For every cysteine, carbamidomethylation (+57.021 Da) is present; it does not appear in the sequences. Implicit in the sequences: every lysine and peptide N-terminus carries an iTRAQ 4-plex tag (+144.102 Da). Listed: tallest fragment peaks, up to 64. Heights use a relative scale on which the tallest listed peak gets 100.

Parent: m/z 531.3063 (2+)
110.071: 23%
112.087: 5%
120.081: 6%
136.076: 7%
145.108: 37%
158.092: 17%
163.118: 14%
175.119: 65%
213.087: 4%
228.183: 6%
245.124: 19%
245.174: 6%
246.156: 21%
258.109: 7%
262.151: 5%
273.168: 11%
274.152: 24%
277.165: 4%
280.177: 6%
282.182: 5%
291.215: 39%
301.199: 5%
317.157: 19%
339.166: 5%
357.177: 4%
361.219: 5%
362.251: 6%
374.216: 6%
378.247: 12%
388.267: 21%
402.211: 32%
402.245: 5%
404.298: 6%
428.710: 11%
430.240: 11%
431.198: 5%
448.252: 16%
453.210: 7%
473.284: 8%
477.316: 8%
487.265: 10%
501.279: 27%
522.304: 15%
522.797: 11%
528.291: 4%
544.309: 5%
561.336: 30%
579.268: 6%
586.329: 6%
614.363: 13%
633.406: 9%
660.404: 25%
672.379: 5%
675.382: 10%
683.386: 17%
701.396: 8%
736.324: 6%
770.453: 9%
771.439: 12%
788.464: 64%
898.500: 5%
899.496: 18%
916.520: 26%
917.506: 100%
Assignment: EQVLSVSR
Estimated probability: 99%
Theoretical neutral mass: 1060.5999 Da; Matched intensity: 52%; Cleavages seen: 7 of 7; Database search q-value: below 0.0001; From protein: Lysosome-associated membrane glycoprotein 2 (Lamp2, P17047); Position in protein: 339-346; Residues the ladder does not order: none
Ions assigned:
- immonium R-NH3, 112.087
- cleaved tag, 145.108
- y1-NH3, 158.092
- y1, 175.119
- y2-NH3, 245.124
- a1, 246.156
- y2, 262.151
- b1, 274.152
- y3, 361.219
- a2, 374.216
- b2, 402.211
- y4-H2O, 430.240
- y4, 448.252
- a3, 473.284
- b3, 501.279
- precursor-H2O(2+), 522.304
- precursor-NH3(2+), 522.797
- y5-NH3, 544.309
- y5, 561.336
- b4, 614.363
- y6, 660.404
- b5-H2O, 683.386
- b5, 701.396
- y7-H2O, 770.453
- y7-NH3, 771.439
- y7, 788.464

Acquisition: Sample from Mus musculus. Experimental condition: material: sperm; itraq mix: Cmtm4 knockout and wild type. Digest: trypsin. Mass spectrometer: Q Exactive.